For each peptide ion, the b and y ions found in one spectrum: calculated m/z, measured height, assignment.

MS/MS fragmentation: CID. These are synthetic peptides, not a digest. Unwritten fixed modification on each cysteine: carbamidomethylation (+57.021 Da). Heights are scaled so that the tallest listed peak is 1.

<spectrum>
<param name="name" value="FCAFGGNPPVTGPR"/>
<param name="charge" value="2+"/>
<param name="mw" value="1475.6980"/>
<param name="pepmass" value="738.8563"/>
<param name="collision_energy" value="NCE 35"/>
<mz>723.415 951.501 754.298 1098.569 1169.606 430.241 379.143 894.479 837.458 1047.472 626.362 329.193 526.212 1148.519 308.106 640.255 583.233 585.307 665.322 851.350 447.743 549.788</mz>
<y>1.00 0.28 0.17 0.15 0.14 0.12 0.11 0.10 0.09 0.08 0.06 0.05 0.05 0.05 0.04 0.04 0.03 0.03 0.02 0.02 0.01 0.01</y>
<ion>"y7" "y10" "b7" "y11" "y12" "y4" "b3" "y9" "y8" "b10" "y6" "y3" "b4" "b11" "b2" "b6" "b5" "y12++" "y13++" "b8" "y9++" "y11++"</ion>
</spectrum>

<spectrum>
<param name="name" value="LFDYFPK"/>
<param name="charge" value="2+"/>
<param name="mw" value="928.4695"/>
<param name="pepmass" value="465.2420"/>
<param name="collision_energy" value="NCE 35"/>
<mz>669.324 261.160 816.393 376.187 554.297 408.700 244.166 391.234 539.250 686.318 147.113 783.371</mz>
<y>1.00 0.25 0.16 0.07 0.07 0.05 0.04 0.04 0.03 0.03 0.02 0.02</y>
<ion>"y5" "b2" "y6" "b3" "y4" "y6++" "y2" "y3" "b4" "b5" "y1" "b6"</ion>
</spectrum>

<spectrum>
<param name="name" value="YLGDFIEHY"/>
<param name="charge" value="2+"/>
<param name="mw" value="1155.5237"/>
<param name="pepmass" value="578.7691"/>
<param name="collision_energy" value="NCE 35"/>
<mz>880.384 277.155 561.267 449.203 596.271 708.335 823.362 709.356 448.183 488.232 319.140 497.237 334.176 838.398 975.457 993.468</mz>
<y>1.00 0.24 0.21 0.09 0.06 0.06 0.06 0.05 0.04 0.04 0.03 0.03 0.02 0.02 0.02 0.02</y>
<ion>"y7" "b2" "y4" "b4" "b5" "y5" "y6" "b6" "y3" "b8++" "y2" "y8++" "b3" "b7" "b8" "y8"</ion>
</spectrum>

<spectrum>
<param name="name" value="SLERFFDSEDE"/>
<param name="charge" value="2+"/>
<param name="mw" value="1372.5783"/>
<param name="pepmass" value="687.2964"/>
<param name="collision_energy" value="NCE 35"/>
<mz>780.404 613.770 1111.505 263.087 895.431 982.463 594.189 479.162 741.257 556.256 633.336 486.267 1044.427 1226.532 491.735 392.130 587.238 522.717 1173.469 201.123</mz>
<y>1.00 0.98 0.93 0.83 0.59 0.55 0.47 0.39 0.37 0.25 0.25 0.24 0.21 0.21 0.16 0.15 0.14 0.09 0.05 0.04</y>
<ion>"b6" "b10++" "b9" "y2" "b7" "b8" "y5" "y4" "y6" "b9++" "b5" "b4" "y8" "b10" "b8++" "y3" "y9++" "y8++" "y9" "b2"</ion>
</spectrum>

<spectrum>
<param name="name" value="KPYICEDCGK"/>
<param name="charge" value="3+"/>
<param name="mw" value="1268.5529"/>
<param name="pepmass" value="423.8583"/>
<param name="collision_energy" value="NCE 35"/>
<mz>608.234 331.670 502.302 384.636 479.192 396.191 522.710 226.155 389.218 364.165 662.333 768.265 453.705 441.178 571.236 304.621 562.231 240.100 204.134 533.720 791.376 147.113 251.655</mz>
<y>1.00 0.65 0.65 0.63 0.62 0.52 0.47 0.36 0.16 0.13 0.12 0.11 0.10 0.07 0.07 0.06 0.06 0.05 0.04 0.04 0.02 0.01 0.01</y>
<ion>"y5" "b5++" "b4" "y6++" "y4" "b6++" "y8++" "b2" "b3" "y3" "b5" "y6" "b7++" "y7++" "y9++" "y5++" "b9++" "y4++" "y2" "b8++" "b6" "y1" "b4++"</ion>
</spectrum>

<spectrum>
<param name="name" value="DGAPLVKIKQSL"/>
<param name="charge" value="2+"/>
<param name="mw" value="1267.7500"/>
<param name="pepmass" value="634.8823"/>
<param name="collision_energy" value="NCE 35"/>
<mz>513.340 569.335 577.369 716.466 525.819 815.535 1025.672 475.287 922.572 794.477 553.298 588.372 548.858 347.193 454.230 928.619 244.093 341.146 219.134 408.271 681.393 1050.631</mz>
<y>1.00 0.47 0.43 0.14 0.12 0.11 0.11 0.09 0.09 0.07 0.06 0.06 0.05 0.03 0.03 0.03 0.02 0.02 0.01 0.01 0.01 0.01</y>
<ion>"y9++" "b11++" "y11++" "y6" "b10++" "y7" "y9" "y4" "b9" "b8" "b6" "y5" "y10++" "y3" "b5" "y8" "b3" "b4" "y2" "y7++" "b7" "b10"</ion>
</spectrum>

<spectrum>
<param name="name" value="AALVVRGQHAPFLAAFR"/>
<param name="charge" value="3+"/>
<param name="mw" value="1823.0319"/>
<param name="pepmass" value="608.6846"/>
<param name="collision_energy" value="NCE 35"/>
<mz>502.293 821.467 466.775 411.237 784.944 735.410 577.346 1003.580 841.486 464.262 680.896 795.484 892.504 724.414 446.756 515.285 932.542 550.820 579.314 624.354 685.876 716.415 825.467 256.166 355.234 393.224 454.302 751.933 667.425 877.005 1029.563</mz>
<y>1.00 0.85 0.55 0.23 0.16 0.15 0.14 0.13 0.12 0.07 0.07 0.07 0.07 0.06 0.05 0.05 0.05 0.03 0.03 0.03 0.03 0.03 0.03 0.02 0.02 0.02 0.02 0.02 0.01 0.01 0.01</y>
<ion>"b10++" "y7" "b9++" "y7++" "y14++" "y13++" "y5" "b10" "y15++" "y4" "b13++" "b8" "y8" "y6" "y8++" "y9++" "b9" "b11++" "y10++" "b12++" "y12++" "b14++" "b16++" "b3" "b4" "y3" "b5" "b15++" "b7" "y16++" "y9"</ion>
</spectrum>

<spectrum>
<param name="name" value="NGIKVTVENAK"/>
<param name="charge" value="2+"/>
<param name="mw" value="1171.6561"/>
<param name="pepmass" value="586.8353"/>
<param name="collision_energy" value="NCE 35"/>
<mz>760.420 888.515 661.352 285.156 1026.558 529.814 444.761 501.303 512.319 332.193 560.304 841.478 461.235 513.783 712.435 478.264 955.521 172.072 218.150 413.251 613.367 331.179 1001.599</mz>
<y>1.00 1.00 0.90 0.47 0.47 0.33 0.30 0.30 0.30 0.20 0.20 0.17 0.13 0.13 0.13 0.10 0.10 0.07 0.07 0.07 0.07 0.03 0.03</y>
<ion>"y7" "y8" "y6" "b3" "b10" "y10++" "y8++" "y9++" "b5" "y3" "y5" "b8" "y4" "b10++" "b7" "b9++" "b9" "b2" "y2" "b4" "b6" "y6++" "y9"</ion>
</spectrum>

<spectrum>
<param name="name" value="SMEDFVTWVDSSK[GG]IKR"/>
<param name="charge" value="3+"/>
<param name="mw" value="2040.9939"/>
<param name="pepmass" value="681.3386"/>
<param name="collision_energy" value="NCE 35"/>
<mz>912.468 847.947 716.899 667.365 790.433 616.841 523.801 610.218 219.080 416.754 463.149 474.267 709.286 348.122</mz>
<y>1.00 0.15 0.13 0.11 0.09 0.05 0.03 0.03 0.02 0.02 0.02 0.02 0.02 0.01</y>
<ion>"y14++" "y13++" "y11++" "y10++" "y12++" "y9++" "y8++" "b5" "b2" "y6++" "b4" "y7++" "b6" "b3"</ion>
</spectrum>

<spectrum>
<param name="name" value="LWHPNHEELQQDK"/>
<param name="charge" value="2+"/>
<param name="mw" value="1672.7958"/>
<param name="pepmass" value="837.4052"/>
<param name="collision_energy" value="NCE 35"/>
<mz>1237.581 687.823 437.230 764.352 780.863 1140.528 619.294 631.341 1026.485 1043.469 1156.553 1284.612 760.384 889.426 914.427 785.384 706.839 390.198 518.257 642.810 1374.640 1412.671 262.140 522.238 648.325 300.171 393.196 570.768 1527.698</mz>
<y>1.00 0.66 0.45 0.35 0.13 0.12 0.11 0.10 0.10 0.09 0.08 0.08 0.07 0.06 0.06 0.05 0.04 0.03 0.03 0.03 0.03 0.03 0.02 0.02 0.02 0.01 0.01 0.01 0.01</y>
<ion>"y10" "y11++" "b3" "b12++" "y12++" "y9" "y10++" "y5" "y8" "b8" "b9" "b10" "y6" "y7" "b7" "b6" "b11++" "y3" "y4" "b10++" "y11" "b11" "y2" "b8++" "b5" "b2" "b6++" "y9++" "b12"</ion>
</spectrum>

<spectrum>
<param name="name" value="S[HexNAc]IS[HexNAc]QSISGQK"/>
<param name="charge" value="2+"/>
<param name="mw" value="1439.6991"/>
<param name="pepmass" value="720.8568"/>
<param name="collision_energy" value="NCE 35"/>
<mz>619.341 1037.511 419.225 519.259 404.203 747.400</mz>
<y>1.00 0.06 0.02 0.02 0.01 0.01</y>
<ion>"y6" "y8" "y4" "y8++" "b2" "y7"</ion>
</spectrum>

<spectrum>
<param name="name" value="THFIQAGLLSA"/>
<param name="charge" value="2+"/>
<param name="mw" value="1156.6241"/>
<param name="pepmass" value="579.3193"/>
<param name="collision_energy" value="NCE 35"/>
<mz>534.795 491.279 981.552 868.468 434.737 499.266 177.087 531.314 627.325 290.171 659.372 698.362 460.277 755.383 239.114 386.182 403.255</mz>
<y>1.00 0.62 0.42 0.40 0.17 0.12 0.11 0.11 0.11 0.09 0.08 0.07 0.04 0.04 0.02 0.02 0.02</y>
<ion>"b10++" "b9++" "b9" "b8" "b8++" "b4" "y2" "y6" "b5" "y3" "y7" "b6" "y5" "b7" "b2" "b3" "y4"</ion>
</spectrum>